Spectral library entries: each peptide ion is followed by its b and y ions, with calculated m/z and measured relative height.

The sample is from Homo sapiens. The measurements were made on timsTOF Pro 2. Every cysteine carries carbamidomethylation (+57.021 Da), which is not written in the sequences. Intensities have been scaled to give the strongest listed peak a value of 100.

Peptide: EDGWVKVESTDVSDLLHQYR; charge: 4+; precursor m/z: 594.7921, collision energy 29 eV
245.077 , 49 [b2]
358.696 , 47 [y5++]
415.238 , 93 [y6++]
466.241 , 100 [y3]
488.178 , 32 [b4]
516.267 , 87 [y8++]
565.801 , 70 [y9++]
566.269 , 92 [b10++]
603.300 , 71 [y4]
623.315 , 64 [y10++]
673.839 , 38 [y11++]
716.384 , 54 [y5]
717.355 , 33 [y12++]
781.876 , 83 [y13++]
814.409 , 38 [b7]
829.468 , 67 [y6]
831.410 , 71 [y14++]
895.458 , 55 [y15++]
944.495 , 32 [y7]
1031.527 , 13 [y8]
1131.532 , 75 [b10]
1245.622 , 63 [y10]
1345.627 , 50 [b12]
1433.702 , 18 [y12]

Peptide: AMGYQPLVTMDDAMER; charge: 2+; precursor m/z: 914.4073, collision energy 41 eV
203.085 , 86 [b2]
260.106 , 52 [b3]
304.162 , 45 [y2]
423.170 , 64 [b4]
506.239 , 34 [y4]
551.228 , 54 [b5]
621.266 , 38 [y5]
648.281 , 17 [b6]
736.293 , 25 [y6]
761.365 , 67 [b7]
860.433 , 36 [b8]
867.333 , 47 [y7]
968.381 , 37 [y8]
1067.450 , 37 [y9]
1092.522 , 24 [b10]
1180.534 , 35 [y10]
1207.549 , 8 [b11]
1277.586 , 100 [y11]
1405.645 , 10 [y12]

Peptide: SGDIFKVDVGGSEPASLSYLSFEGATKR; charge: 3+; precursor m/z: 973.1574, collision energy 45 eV
260.088 , 13 [b3]
373.172 , 54 [b4]
404.262 , 47 [y3]
404.719 , 77 [y7++]
475.299 , 11 [y4]
481.253 , 24 [b9++]
504.777 , 44 [y9++]
520.240 , 28 [b5]
532.320 , 23 [y5]
538.275 , 91 [b11++]
581.791 , 45 [b12++]
586.309 , 97 [y10++]
629.825 , 70 [y11++]
646.312 , 21 [b13++]
648.335 , 35 [b6]
661.363 , 87 [y6]
686.367 , 23 [y12++]
694.838 , 100 [b14++]
730.357 , 86 [b15++]
747.404 , 22 [b7]
773.873 , 50 [b16++]
808.431 , 25 [y7]
813.928 , 75 [y15++]
862.430 , 25 [b8]
873.931 , 54 [b18++]
895.463 , 44 [y8]
961.499 , 59 [b9]
978.987 , 27 [y19++]
1008.547 , 23 [y9]
1028.521 , 76 [y20++]
1086.034 , 55 [y21++]
1135.569 , 46 [y22++]
1162.574 , 11 [b12]
1171.611 , 11 [y10]
1199.616 , 21 [y23++]
1258.643 , 23 [y11]
1273.150 , 10 [y24++]
1291.616 , 12 [b13]
1371.727 , 11 [y12]
1458.759 , 46 [y13]
1546.738 , 30 [b16]

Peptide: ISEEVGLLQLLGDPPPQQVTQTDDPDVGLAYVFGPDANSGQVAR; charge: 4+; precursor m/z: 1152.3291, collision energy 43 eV
246.156 , 9 [y2]
459.209 , 16 [b4]
530.305 , 39 [y5]
536.263 , 90 [y11++]
558.277 , 9 [b5]
609.797 , 100 [y12++]
659.331 , 70 [y13++]
731.379 , 35 [y7]
802.417 , 9 [y8]
969.525 , 16 [b9]
1014.496 , 9 [y10]
1071.518 , 13 [y11]
1082.609 , 44 [b10]
1195.693 , 9 [b11]
1218.586 , 50 [y12]
1367.742 , 41 [b13]

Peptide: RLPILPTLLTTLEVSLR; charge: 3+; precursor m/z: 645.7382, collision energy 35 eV
288.203 , 74 [y2]
345.737 , 36 [b6++]
375.235 , 44 [y3]
474.303 , 43 [y4]
480.329 , 99 [b4]
509.345 , 58 [b9++]
559.868 , 57 [b10++]
593.413 , 97 [b5]
603.346 , 100 [y5]
716.430 , 43 [y6]
731.456 , 18 [b13++]
791.514 , 65 [b7]
817.478 , 32 [y7]
904.598 , 93 [b8]
918.525 , 51 [y8]
1017.682 , 33 [b9]
1144.694 , 14 [y10]
1245.741 , 51 [y11]

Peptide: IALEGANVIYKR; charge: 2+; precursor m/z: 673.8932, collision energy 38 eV
298.213 , 29 [b3]
466.277 , 51 [y3]
579.361 , 57 [y4]
669.357 , 53 [b7]
678.430 , 39 [y5]
792.473 , 59 [y6]
863.510 , 14 [y7]
920.531 , 90 [y8]
1049.574 , 100 [y9]
1162.658 , 15 [y10]
1233.695 , 59 [y11]

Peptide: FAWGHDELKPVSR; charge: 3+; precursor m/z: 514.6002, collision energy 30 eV
262.151 , 39 [y2]
458.272 , 100 [y4]
540.793 , 59 [y9++]
569.304 , 30 [y10++]
586.367 , 59 [y5]
662.344 , 34 [y11++]
684.341 , 59 [b12++]
714.299 , 65 [b6]
843.342 , 27 [b7]
943.521 , 52 [y8]

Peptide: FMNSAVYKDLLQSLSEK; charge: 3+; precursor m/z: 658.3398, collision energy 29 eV
363.187 , 68 [y3]
459.269 , 27 [y8++]
476.271 , 30 [y4]
480.191 , 52 [b4]
563.304 , 72 [y5]
691.362 , 71 [y6]
711.896 , 68 [y12++]
747.414 , 100 [y13++]
749.374 , 45 [b13++]
790.930 , 29 [y14++]
804.446 , 38 [y7]
847.952 , 74 [y15++]
1056.482 , 16 [b9]
1160.652 , 28 [y10]
1169.566 , 15 [b10]
1323.715 , 12 [y11]

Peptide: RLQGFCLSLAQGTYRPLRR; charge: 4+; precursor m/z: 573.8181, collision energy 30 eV
349.233 , 38 [y5++]
398.251 , 14 [b3]
455.272 , 38 [b4]
481.747 , 78 [b8++]
509.799 , 86 [y8++]
573.828 , 25 [y9++]
602.341 , 79 [b5]
609.347 , 100 [y10++]
665.889 , 55 [y11++]
709.405 , 70 [y12++]
762.372 , 45 [b6]
765.947 , 75 [y13++]
875.456 , 30 [b7]
876.454 , 13 [b15++]